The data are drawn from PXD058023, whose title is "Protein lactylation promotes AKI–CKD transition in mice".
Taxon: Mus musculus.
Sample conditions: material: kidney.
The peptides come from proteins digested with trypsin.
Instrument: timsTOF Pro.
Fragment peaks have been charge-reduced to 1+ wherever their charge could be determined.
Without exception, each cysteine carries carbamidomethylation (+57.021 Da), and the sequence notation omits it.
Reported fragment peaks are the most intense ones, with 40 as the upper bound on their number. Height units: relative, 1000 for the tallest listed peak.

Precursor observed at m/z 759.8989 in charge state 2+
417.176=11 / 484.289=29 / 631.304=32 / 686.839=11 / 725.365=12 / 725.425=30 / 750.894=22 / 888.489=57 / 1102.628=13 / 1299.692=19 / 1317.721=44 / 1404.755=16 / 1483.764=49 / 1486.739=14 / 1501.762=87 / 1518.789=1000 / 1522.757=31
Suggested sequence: NSTNK(hib)YQLSIHK [strong, 90%]
Chemical formula: C66H107N19O22 | Precursor error: -0.4 ppm | Explained intensity: 87% | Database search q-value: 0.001 | Source protein: Sodium/potassium-transporting ATPase subunit alpha-1 (Atp1a1, Q8VDN2) | Protein positions: 483-494 | Termini: one end was not made by the enzyme
Peaks accounted for:
417.176=11 (b4) / 484.289=29 (y4) / 631.304=32 (b5) / 686.839=11 (b11^2) / 725.365=12 (none) / 725.425=30 (y6) / 750.894=22 (prec-H2O^2) / 888.489=57 (y7) / 1102.628=13 (y8) / 1299.692=19 (y10-H2O) / 1317.721=44 (y10) / 1404.755=16 (y11) / 1483.764=49 (none) / 1486.739=14 (none) / 1501.762=87 (none) / 1518.789=1000 (prec) / 1522.757=31 (none)